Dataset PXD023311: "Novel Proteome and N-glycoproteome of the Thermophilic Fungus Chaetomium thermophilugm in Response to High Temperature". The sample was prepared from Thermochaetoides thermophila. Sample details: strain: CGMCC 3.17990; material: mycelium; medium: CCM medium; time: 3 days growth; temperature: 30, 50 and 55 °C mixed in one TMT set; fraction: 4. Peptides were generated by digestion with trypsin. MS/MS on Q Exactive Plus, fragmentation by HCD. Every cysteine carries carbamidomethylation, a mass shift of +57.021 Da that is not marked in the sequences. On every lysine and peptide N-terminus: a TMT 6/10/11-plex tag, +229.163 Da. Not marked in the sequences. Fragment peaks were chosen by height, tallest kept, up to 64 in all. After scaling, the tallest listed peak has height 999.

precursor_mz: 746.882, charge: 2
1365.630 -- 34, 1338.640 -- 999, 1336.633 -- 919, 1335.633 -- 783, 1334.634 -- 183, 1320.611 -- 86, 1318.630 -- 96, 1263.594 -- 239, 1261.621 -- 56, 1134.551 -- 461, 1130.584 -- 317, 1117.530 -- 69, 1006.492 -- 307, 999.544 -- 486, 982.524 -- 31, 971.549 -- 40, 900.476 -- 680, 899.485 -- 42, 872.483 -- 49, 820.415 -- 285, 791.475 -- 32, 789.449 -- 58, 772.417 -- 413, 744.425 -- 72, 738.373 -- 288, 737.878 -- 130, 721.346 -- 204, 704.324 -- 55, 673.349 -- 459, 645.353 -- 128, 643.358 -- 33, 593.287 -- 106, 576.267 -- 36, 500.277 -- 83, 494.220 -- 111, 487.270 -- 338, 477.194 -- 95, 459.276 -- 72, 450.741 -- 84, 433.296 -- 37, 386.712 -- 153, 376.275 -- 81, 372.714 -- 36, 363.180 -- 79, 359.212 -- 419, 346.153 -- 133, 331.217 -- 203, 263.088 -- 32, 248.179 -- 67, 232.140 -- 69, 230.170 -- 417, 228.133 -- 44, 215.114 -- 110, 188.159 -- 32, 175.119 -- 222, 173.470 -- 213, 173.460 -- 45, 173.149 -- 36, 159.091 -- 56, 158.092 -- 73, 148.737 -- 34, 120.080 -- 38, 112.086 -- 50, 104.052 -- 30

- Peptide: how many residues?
  10 amino acid residues.

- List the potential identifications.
  EQWVQVMMGR [99%]

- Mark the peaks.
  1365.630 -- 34 ?, 1338.640 -- 999 ?, 1336.633 -- 919 ?, 1335.633 -- 783 ?, 1334.634 -- 183 ?, 1320.611 -- 86 ?, 1318.630 -- 96 ?, 1263.594 -- 239 ?, 1261.621 -- 56 b8, 1134.551 -- 461 y9, 1130.584 -- 317 b7, 1117.530 -- 69 y9-NH3, 1006.492 -- 307 y8, 999.544 -- 486 b6, 982.524 -- 31 b6-NH3, 971.549 -- 40 a6, 900.476 -- 680 b5, 899.485 -- 42 ?, 872.483 -- 49 a5, 820.415 -- 285 y7, 791.475 -- 32 ?, 789.449 -- 58 ?, 772.417 -- 413 b4, 744.425 -- 72 a4, 738.373 -- 288 precursor-NH3(2+), 737.878 -- 130 precursor-H2O(2+), 721.346 -- 204 y6, 704.324 -- 55 y6-NH3, 673.349 -- 459 b3, 645.353 -- 128 a3, 643.358 -- 33 ?, 593.287 -- 106 y5, 576.267 -- 36 y5-NH3, 500.277 -- 83 ?, 494.220 -- 111 y4, 487.270 -- 338 b2, 477.194 -- 95 y4-NH3, 459.276 -- 72 a2, 450.741 -- 84 ?, 433.296 -- 37 ?, 386.712 -- 153 ?, 376.275 -- 81 ?, 372.714 -- 36 ?, 363.180 -- 79 y3, 359.212 -- 419 b1, 346.153 -- 133 y3-NH3, 331.217 -- 203 a1, 263.088 -- 32 internal-MM, 248.179 -- 67 ?, 232.140 -- 69 y2, 230.170 -- 417 intact tag, 228.133 -- 44 internal-VQ, 215.114 -- 110 y2-NH3, 188.159 -- 32 ?, 175.119 -- 222 y1, 173.470 -- 213 ?, 173.460 -- 45 ?, 173.149 -- 36 ?, 159.091 -- 56 Imm-W, 158.092 -- 73 y1-NH3, 148.737 -- 34 ?, 120.080 -- 38 ?, 112.086 -- 50 Imm-R-NH3, 104.052 -- 30 Imm-M

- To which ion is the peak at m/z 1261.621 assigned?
  You are looking at b8 at m/z 1261.621, which corresponds to the first 8 residues (EQWVQVMM), charge 1+.

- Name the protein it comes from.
  Uncharacterized protein (CTHT_0060200, G0SEZ1, Chaetomium thermophilum), residues 41 to 50.

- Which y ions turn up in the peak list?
  y1, y2, y3, y4, y5, y6, y7, y8 and y9.

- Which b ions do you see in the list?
  b1, b2, b3, b4, b5, b6, b7 and b8.